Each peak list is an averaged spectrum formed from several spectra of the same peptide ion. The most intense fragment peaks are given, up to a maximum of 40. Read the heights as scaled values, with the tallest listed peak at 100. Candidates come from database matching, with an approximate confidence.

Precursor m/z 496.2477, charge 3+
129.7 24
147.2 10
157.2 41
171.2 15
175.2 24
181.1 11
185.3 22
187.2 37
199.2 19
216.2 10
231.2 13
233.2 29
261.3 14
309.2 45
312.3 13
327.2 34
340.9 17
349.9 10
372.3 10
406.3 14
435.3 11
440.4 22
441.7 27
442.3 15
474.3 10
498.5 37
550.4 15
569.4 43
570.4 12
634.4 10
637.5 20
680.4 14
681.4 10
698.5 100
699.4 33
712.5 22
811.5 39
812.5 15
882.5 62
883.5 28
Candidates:
#1 ESQFIALEEQHR | 0.99
Modifications: none
Chemical formula: C64H99N19O22
Cleavages seen: 8 of 11
Order not shown by the fragments: E1-F4
Assignments: {"y1-H2O": 157.2, "y1": 175.2, "b2-H2O": 199.2, "y2": 312.3, "b3-H2O": 327.2, "y5 2+": 349.9, "y6 2+": 406.3, "y3": 440.4, "y7 2+": 441.7, "b4-H2O": 474.3, "y8 2+": 498.5, "y4": 569.4, "y4 13C": 570.4, "y5-H2O": 680.4, "y5": 698.5, "y5 13C": 699.4, "y6": 811.5, "y6 13C": 812.5, "y7": 882.5, "y7 13C": 883.5}

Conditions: Species of origin: Zea mays. The method of fragmentation was HCD. Fragment tolerance: 0.5 m/z.